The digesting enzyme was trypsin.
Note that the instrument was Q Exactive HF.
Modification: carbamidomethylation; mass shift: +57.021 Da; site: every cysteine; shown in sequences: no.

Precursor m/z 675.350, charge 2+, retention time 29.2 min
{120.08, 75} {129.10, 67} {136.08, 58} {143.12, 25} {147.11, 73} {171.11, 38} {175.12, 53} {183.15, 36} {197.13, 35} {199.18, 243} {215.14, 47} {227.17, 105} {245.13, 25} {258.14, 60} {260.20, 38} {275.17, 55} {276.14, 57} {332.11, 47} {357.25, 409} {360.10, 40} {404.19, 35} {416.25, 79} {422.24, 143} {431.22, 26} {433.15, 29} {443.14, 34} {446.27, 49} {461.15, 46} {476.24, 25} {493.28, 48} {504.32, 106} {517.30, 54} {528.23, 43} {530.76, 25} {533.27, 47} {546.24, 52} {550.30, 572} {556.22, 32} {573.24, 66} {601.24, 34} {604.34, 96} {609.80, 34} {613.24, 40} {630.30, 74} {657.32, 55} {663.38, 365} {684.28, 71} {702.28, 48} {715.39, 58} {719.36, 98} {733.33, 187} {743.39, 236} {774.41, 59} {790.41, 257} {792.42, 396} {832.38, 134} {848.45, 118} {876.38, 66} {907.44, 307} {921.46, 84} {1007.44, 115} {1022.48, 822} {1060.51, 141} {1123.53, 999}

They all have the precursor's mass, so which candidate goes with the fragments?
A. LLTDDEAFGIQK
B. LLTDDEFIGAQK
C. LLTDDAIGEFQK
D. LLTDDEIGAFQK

Option D. Tally of matched b and y ions: 8 for A, 8 for B, 8 for C and 11 for D.

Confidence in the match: high
Assignments:
1123.53: y10
1022.48: y9
550.30: y5
792.42: y7
663.38: y6
907.44: y8
199.18: a2
422.24: y3
227.17: b2
120.08: F immonium
147.11: y1
129.10: y1-H2O
258.14: y2-NH3
774.41: y7-H2O
276.14: internal FQ
275.17: y2
493.28: y4
215.14: internal LT
332.11: internal TDD
533.27: y5-NH3
461.15: internal TDDE
360.10: internal DDE
171.11: internal IG
197.13: internal LT-H2O
404.19: internal GAFQ
609.80: y11-H2O++
143.12: internal IG-CO
476.24: y4-NH3